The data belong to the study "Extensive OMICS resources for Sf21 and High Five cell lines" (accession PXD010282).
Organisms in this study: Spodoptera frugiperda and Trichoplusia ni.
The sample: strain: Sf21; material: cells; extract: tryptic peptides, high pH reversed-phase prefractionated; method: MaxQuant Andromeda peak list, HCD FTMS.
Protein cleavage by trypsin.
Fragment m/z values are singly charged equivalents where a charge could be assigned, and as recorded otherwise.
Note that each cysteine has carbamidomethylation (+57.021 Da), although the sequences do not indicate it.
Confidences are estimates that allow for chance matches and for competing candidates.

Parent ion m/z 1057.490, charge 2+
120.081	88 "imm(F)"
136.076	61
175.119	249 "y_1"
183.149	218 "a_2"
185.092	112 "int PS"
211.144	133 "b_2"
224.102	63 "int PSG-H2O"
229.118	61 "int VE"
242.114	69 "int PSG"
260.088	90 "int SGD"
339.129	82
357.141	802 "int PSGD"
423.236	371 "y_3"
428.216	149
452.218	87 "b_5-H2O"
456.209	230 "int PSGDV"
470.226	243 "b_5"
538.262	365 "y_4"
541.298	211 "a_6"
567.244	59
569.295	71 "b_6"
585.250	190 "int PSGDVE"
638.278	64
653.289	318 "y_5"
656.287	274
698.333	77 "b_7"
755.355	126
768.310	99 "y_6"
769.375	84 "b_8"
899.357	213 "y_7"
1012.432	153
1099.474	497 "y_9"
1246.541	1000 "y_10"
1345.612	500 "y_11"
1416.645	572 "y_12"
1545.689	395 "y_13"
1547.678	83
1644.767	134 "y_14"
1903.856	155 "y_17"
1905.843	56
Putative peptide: LPSGDVEAVFSLMDDDFTR
Estimated probability: 99%
Runners-up: none
Mods: none; Calculated monoisotopic mass: 2112.9674 Da; Explained intensity: 87%